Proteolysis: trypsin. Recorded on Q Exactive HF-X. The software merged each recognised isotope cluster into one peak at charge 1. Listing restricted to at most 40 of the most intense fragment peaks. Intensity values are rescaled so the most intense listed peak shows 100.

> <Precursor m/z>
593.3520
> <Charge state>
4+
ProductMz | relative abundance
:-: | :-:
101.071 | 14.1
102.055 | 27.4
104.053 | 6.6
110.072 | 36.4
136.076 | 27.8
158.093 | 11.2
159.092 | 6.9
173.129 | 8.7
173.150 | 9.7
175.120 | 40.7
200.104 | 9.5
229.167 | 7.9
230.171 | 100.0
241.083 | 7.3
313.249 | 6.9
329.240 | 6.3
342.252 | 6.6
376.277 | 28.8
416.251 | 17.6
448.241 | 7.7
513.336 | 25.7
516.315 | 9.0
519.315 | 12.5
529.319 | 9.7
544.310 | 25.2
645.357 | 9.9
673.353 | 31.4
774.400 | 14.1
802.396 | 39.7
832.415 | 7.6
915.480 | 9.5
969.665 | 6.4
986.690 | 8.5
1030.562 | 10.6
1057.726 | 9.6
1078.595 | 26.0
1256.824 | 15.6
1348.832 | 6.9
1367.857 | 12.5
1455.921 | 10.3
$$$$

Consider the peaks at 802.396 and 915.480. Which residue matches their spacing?
For a gap of 113.084, the match is leucine or isoleucine (L/I), with residue mass 113.084.

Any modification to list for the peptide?
Yes, report a TMT 6/10/11-plex tag on the N-terminus, a TMT 6/10/11-plex tag on K12 and a TMT 6/10/11-plex tag on K13.

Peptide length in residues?
A total of 14 residues.

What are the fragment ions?
y1 +R 175.120, y4 +PK[TMT6plex]K[TMT6plex] 986.690, y5 +A 1057.726, y7 +AQ 1256.824, y9 +AQ 1455.921, b1 +[TMT6plex]-W 416.251, b2 +Q 544.310, b3 +E 673.353, b4 +E 802.396, b5 +L 915.480, y1-NH3 158.093, y4-NH3 969.665, y8-NH3 1367.857, a2 516.315, a3 645.357, a4 774.400, immonium Q 101.071, immonium E 102.055, immonium W 159.092, intact tag 230.171

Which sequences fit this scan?
[TMT6plex]-WQEELAQAQAPK[TMT6plex]K[TMT6plex]R, 0.99

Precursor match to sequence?
0.0 ppm, based on a calculated m/z of 593.3520.